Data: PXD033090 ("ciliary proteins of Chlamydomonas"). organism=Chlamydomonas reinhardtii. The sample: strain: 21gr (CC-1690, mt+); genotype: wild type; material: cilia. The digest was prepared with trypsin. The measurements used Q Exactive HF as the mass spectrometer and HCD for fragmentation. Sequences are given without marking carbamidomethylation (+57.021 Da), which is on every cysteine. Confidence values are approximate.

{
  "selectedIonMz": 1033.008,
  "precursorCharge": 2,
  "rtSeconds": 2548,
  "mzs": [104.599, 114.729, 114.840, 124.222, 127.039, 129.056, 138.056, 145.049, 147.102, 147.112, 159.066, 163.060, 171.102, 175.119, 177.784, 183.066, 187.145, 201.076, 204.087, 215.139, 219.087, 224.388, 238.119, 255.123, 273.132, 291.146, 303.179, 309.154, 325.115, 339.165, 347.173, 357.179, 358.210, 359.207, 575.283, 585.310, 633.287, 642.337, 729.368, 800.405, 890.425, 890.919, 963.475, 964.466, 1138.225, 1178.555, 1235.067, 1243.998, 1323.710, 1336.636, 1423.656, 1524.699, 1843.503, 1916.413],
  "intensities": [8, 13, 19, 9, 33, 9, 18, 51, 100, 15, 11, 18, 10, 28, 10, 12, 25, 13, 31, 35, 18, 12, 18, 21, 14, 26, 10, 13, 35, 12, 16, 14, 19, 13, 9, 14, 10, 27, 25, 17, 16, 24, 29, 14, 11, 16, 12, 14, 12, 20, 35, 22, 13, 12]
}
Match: TLAPSATSGTSQYASGPGQQR, very high, 99%
Modified residues: none
Elemental formula: C85H137N27O33
Intensity explained: 34%
From protein: Uncharacterized protein (CHLRE_09g400850v5, A0A2K3DCU6)
Residues: 2946-2966
Neutral mass: 2064.001 Da
Annotated peaks:
175.119: y1
187.145: a2
215.139: b2
303.179: y2
357.179: PSAT internal
585.310: y5
642.337: b7
729.368: b8
800.405: y8
890.425: y18(2+)
890.919: y18(2+) 13C
963.475: y9
1178.555: y11
1336.636: b14
1423.656: b15
1524.699: y15